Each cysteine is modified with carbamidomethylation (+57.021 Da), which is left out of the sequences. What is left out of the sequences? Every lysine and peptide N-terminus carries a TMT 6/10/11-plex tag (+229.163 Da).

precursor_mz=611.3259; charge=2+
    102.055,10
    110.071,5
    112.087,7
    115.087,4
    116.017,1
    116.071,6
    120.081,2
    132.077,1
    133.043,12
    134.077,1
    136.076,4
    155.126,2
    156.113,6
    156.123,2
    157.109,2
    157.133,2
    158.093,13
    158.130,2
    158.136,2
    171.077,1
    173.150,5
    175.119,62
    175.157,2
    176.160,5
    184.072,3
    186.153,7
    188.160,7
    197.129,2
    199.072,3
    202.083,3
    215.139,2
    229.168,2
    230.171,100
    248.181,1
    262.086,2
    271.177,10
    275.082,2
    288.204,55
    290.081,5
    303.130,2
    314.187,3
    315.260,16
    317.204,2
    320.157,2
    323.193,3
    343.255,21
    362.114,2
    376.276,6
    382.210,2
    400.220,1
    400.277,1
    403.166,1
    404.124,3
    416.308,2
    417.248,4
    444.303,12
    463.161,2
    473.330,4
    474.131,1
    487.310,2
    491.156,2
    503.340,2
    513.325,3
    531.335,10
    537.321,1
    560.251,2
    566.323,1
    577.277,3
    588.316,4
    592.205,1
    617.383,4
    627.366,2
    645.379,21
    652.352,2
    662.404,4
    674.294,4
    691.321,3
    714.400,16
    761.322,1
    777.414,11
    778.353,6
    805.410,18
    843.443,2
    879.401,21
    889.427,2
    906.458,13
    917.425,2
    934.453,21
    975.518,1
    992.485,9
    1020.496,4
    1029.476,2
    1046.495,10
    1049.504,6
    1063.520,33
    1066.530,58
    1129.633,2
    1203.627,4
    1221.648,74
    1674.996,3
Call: LTSNCEIR
Conf.: very high
Molecular formula: C47[13C]4H89N14[15N]O17S | Bonds covered: 7 of 7 | From protein: Centrosomal protein of 192 kDa (CEP192, Q8TEP8) | Protein's organism: Homo sapiens | Order taken from the database: none
Ions assigned: 102.055 [imm E], 112.087 [imm R-NH3], 133.043 [imm C(cam)], 157.109 [y1-H2O], 158.093 [y1-NH3], 175.119 [y1], 230.171 [tag ion], 271.177 [y2-NH3], 288.204 [y2], 303.130 [int(TSN)], 315.260 [a1], 343.255 [b1], 362.114 [int(SNC)], 400.220 [y3-NH3], 403.166 [int(CEI)], 404.124 [int(NCE)], 416.308 [a2], 417.248 [y3], 444.303 [b2], 463.161 [int(TSNC)], 491.156 [int(SNCE)], 503.340 [a3], 513.325 [b3-H2O], 531.335 [b3], 560.251 [y4-NH3], 577.277 [y4], 617.383 [a4], 627.366 [b4-H2O], 645.379 [b4], 674.294 [y5-NH3], 691.321 [y5], 761.322 [y6-NH3], 777.414 [a5], 778.353 [y6], 805.410 [b5], 879.401 [y7], 906.458 [a6], 917.425 [b6-NH3], 934.453 [b6], 1221.648 [p]

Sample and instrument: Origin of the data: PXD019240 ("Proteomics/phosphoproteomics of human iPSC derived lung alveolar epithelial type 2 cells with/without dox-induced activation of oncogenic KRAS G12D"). Sample source (organism): Homo sapiens. Sample conditions: strain: iPSC line with NKX2-1 GFP and SFTPC tdTomato reporters; material: iPSC-derived alveolar epithelial type 2 cells; genotype: doxycycline-inducible KRAS G12D in AAVS1; extract: whole proteome; tmt mix: doxycycline vs vehicle. The sample was digested using trypsin. Acquisition instrument: Q Exactive HF-X. Multiply charged fragments may be listed at their singly charged m/z, since the data were charge-deconvoluted.